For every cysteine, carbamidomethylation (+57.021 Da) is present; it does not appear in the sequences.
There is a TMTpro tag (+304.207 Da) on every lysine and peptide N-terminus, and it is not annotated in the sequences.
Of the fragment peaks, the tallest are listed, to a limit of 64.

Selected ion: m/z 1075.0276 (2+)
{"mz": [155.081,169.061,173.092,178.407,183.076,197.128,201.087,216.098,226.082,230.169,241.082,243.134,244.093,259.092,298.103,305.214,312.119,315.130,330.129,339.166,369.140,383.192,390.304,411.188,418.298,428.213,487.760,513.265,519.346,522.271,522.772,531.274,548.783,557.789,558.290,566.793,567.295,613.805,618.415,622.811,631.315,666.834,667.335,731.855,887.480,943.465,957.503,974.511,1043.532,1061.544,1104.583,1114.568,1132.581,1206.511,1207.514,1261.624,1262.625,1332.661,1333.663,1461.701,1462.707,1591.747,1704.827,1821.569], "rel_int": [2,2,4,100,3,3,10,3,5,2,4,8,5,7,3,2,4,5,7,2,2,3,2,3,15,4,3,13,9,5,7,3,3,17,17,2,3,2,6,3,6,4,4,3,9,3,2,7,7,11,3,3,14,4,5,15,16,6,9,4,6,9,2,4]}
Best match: ITVN(-nh3)GDSSAEAEELANEI
P(correct): 70%
Also possible: another sequence or form (confidence 30%)
Neutral mass: 2148.041 Da
Fragment assignments: y2-H2O = 243.134, cleaved tag = 305.214, internal EAE-H2O = 312.119, internal ANE = 315.130, internal EAE = 330.129, internal VN(-nh3)GD = 369.140, a1 = 390.304, b1 = 418.298, y4-H2O = 428.213, b2 = 519.346, b3 = 618.415, b6 = 887.480, b7 = 974.511, b8-H2O = 1043.532, b8 = 1061.544, a9 = 1104.583, b9-H2O = 1114.568, b9 = 1132.581, b10 = 1261.624, b10 isotope = 1262.625, b11 = 1332.661, b11 isotope = 1333.663, b12 = 1461.701, b12 isotope = 1462.707

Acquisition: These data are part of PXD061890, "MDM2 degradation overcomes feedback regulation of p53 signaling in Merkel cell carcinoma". The sample under study is from Homo sapiens. Digestion enzyme: trypsin. Spectra were acquired by HCD fragmentation; the instrument was Orbitrap Fusion Lumos.